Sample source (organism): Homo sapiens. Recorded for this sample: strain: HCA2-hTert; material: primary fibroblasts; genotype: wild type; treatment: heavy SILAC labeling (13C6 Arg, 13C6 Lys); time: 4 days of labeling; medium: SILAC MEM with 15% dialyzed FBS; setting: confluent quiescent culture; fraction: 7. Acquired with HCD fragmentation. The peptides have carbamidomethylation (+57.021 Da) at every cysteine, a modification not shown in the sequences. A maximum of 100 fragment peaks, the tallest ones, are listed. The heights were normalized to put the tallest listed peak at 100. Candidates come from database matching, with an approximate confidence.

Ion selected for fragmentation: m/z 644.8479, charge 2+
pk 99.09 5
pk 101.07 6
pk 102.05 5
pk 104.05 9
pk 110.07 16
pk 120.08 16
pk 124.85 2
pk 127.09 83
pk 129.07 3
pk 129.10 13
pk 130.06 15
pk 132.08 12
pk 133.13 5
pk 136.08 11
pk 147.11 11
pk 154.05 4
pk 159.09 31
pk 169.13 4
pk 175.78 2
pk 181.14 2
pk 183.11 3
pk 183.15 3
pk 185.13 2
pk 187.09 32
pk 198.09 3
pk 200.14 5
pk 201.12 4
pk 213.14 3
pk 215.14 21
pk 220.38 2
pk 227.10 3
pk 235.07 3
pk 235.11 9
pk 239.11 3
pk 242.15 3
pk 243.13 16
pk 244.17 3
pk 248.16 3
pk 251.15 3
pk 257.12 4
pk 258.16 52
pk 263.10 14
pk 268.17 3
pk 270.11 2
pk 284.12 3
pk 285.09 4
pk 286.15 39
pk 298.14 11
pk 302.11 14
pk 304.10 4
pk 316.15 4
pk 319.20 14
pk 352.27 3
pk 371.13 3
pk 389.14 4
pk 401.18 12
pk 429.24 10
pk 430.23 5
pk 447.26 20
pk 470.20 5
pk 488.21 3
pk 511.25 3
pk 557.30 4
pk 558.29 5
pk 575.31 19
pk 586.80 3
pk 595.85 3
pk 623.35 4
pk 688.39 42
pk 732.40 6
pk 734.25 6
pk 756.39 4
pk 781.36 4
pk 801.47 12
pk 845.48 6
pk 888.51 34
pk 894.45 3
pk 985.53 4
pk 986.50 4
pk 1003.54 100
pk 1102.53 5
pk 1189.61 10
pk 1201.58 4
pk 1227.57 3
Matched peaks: 101.07 (imm Q), 129.10 (y1-H2O), 147.11 (y1), 159.09 (imm W), 183.11 (internal SI-H2O), 201.12 (internal SI), 242.15 (internal IQ), 248.16 (y2), 257.12 (internal QQ), 258.16 (a2), 286.15 (b2), 298.14 (internal DSI-H2O), 302.11 (internal WD), 316.15 (internal DSI), 319.20 (y3), 371.13 (internal WDS-H2O), 389.14 (internal WDS), 401.18 (b3), 429.24 (y4-H2O), 430.23 (y4-NH3), 447.26 (y4), 470.20 (b4-H2O), 488.21 (b4), 557.30 (y5-H2O), 558.29 (y5-NH3), 575.31 (y5), 586.80 (y10-NH3²⁺), 688.39 (y6), 801.47 (y7), 888.51 (y8), 985.53 (y9-H2O), 986.50 (y9-NH3), 1003.54 (y9), 1189.61 (y10)
Top candidate: VWDSIIQQATK
Conf.: confident, 99%
Calculated mass: 1287.6823 Da
Precursor mass error: -0.8 ppm
Share of listed intensity explained: 57%
Bond coverage: 10 of 10
Source protein: Exportin-1 (XPO1, O14980)
Residues: 664-674
Taxon: Homo sapiens
Measured neutral mass: 1287.681 Da